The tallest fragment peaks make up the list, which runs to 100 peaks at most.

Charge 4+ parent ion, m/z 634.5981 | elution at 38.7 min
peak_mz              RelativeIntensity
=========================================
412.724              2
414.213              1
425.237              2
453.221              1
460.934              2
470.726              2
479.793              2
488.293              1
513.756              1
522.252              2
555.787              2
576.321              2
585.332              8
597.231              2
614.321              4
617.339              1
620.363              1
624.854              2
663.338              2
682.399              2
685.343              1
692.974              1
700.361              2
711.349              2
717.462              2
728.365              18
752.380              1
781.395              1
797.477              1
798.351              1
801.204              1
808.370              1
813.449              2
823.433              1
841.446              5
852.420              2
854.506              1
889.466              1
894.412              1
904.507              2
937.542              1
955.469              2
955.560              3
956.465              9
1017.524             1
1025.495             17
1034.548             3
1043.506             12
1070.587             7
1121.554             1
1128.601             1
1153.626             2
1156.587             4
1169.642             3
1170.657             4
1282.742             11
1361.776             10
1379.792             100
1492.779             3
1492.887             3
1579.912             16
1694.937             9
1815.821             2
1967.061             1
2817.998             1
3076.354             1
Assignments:
717.462	y(6)
854.506	y(7)
955.560	y(8)
1070.587	y(9)
1169.642	y(10)
585.332	y(10)^2
1282.742	y(11)
1379.792	y(12)
1492.887	y(13)
1579.912	y(14)
1694.937	y(15)
904.507	y(16)^2
614.321	b(5)
728.365	b(6)
841.446	b(7)
956.465	b(8)
1043.506	b(9)
522.252	b(9)^2
1156.587	b(10)
1017.524	b(18)^2
937.542	y(8)-H2O
576.321	y(10)-H2O^2
1361.776	y(12)-H2O
711.349	b(6)-NH3
823.433	b(7)-H2O
1025.495	b(9)-H2O
700.361	a(6)
813.449	a(7)
1128.601	a(10)
425.237	internal PLVD
663.338	internal PLVDTH
1170.657	y(10) iso1
Match: NLRETNLDSLPLVDTHSKRTLL
Probability correct: 99%
Formula: C109H187N33O36
Calculated mass: 2534.3816 Da
Mass error: -7.2 ppm
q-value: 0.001
Protein: Vimentin (VIM, P08670)
Residues: 422-443
Protein's organism: Homo sapiens
Residues the ladder does not order: N1-T5, S17-K18, R19-L22

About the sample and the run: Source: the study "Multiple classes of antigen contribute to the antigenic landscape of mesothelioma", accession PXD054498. Organism: Homo sapiens. Recorded for this sample: material: pleural effusion cells; clinical group: epithelioid malignant pleural mesothelioma; extract: HLA class I peptides (W6/32 immunoprecipitation). Digestion enzyme: none used. MS used: Bruker Daltonics timsTOF series.